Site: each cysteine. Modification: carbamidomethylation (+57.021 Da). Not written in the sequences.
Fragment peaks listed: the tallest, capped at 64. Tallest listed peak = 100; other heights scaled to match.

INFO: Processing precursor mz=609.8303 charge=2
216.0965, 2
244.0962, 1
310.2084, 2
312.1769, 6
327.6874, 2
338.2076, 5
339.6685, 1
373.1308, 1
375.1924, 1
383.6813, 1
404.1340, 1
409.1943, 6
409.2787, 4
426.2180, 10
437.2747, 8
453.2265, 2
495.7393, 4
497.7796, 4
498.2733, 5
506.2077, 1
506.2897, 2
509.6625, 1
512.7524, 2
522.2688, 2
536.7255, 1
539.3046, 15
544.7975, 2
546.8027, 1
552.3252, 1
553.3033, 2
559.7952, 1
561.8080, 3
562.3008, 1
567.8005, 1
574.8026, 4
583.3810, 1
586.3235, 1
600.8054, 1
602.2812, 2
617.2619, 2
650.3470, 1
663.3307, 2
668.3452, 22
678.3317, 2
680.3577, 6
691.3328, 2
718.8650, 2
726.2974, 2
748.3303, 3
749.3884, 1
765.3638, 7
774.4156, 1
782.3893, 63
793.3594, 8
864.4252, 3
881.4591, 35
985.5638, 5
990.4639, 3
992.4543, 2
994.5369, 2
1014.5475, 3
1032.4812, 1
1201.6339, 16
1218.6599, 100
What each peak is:
mz,ion
310.2084,a3
312.1769,y2
338.2076,b3
409.1943,y3-NH3
409.2787,a4
426.2180,y3
437.2747,b4
497.7796,y8 2+
522.2688,y4-NH3
539.3046,y4
663.3307,b6-NH3
668.3452,y5
680.3577,b6
765.3638,y6-NH3
782.3893,y6
864.4252,y7-NH3
881.4591,y7
994.5369,y8
1218.6599,precursor
Top candidate: [-17.0265]-QLLVNELNHR
Reliability: 99%
Mods: cyclisation to pyroglutamate on the N-terminus
Calculated monoisotopic mass: 1217.6517 Da
Precursor error: -4.6 ppm
Intensity explained: 74%
Bond coverage: 7 of 9
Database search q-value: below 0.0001
Order taken from the database: Q1-L2, H9-R10

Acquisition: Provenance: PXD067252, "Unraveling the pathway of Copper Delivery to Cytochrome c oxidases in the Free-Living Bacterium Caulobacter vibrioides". Organism of origin: Caulobacter vibrioides NA1000. enzyme=trypsin. Data acquired on timsTOF Pro.